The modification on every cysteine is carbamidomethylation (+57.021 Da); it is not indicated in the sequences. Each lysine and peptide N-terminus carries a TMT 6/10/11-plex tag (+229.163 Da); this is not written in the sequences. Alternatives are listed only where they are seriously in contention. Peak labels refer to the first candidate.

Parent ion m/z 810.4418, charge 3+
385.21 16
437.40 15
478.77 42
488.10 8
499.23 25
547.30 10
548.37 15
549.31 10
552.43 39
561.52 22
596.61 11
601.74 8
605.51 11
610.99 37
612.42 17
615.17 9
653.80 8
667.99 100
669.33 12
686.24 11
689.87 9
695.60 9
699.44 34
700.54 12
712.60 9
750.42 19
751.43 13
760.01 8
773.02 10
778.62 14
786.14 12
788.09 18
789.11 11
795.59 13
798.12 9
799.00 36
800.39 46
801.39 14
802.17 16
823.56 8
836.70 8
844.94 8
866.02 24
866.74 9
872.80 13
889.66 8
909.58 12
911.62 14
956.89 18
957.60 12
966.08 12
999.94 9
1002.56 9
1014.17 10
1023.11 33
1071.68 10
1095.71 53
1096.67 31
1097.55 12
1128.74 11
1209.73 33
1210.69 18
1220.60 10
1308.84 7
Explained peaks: 385.21: y3, 499.23: y4, 612.42: y5, 699.44: y6, 911.62: y8, 1095.71: y10, 548.37: y10^2+, 1209.73: y11, 605.51: y11^2+, 1308.84: y12, 437.40: b5^2+, 561.52: b7^2+, 1220.60: b8, 610.99: b8^2+, 667.99: b9^2+, 760.01: b11^2+, 866.02: b13^2+, 909.58: b14^2+, 966.08: b15^2+, 1023.11: b16^2+, 1071.68: b17^2+, 800.39: b12-18^2+, 1014.17: b16-18^2+, 700.54: y6 M+1, 1096.67: y10 M+1, 1210.69: y11 M+1
Hits:
* SHQQYTFVNPSVLSLNPIR: 99%
Bonds covered: 10 of 18
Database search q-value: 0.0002
Protein's organism: Homo sapiens

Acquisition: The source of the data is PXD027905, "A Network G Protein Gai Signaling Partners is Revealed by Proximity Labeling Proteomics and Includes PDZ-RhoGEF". The specimen is from Homo sapiens. Digestion was done with trypsin. Mass spectrometer Orbitrap Fusion, fragmentation CID. Fragment tolerance: 0.5 m/z.